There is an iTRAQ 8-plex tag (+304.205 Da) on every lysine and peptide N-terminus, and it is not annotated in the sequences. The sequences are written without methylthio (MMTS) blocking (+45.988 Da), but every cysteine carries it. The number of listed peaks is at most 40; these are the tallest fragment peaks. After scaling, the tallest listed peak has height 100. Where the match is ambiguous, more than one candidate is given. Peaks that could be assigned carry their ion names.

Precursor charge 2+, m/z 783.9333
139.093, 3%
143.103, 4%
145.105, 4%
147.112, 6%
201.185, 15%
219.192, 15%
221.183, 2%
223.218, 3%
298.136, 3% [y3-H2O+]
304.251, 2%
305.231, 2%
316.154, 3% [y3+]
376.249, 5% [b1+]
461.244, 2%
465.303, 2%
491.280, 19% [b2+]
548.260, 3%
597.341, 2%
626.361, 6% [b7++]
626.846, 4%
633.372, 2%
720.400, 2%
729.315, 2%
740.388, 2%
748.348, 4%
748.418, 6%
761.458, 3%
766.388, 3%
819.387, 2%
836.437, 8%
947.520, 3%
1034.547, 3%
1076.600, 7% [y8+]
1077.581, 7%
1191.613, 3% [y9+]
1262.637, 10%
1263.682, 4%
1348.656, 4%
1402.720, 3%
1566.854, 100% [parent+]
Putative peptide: ADGAEAKPAE, 0.90
Calculated monoisotopic mass: 1565.8511 Da; Share of listed intensity explained: 51%; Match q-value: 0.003; Organism: Homo sapiens; Order not shown by the fragments: G3-K7, P8-E10

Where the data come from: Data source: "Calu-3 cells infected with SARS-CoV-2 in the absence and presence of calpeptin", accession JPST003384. Sample species: Homo sapiens. Conditions of this sample: strain: Calu-3; material: cells. Proteolysis: trypsin. Data were collected on TripleTOF 5600.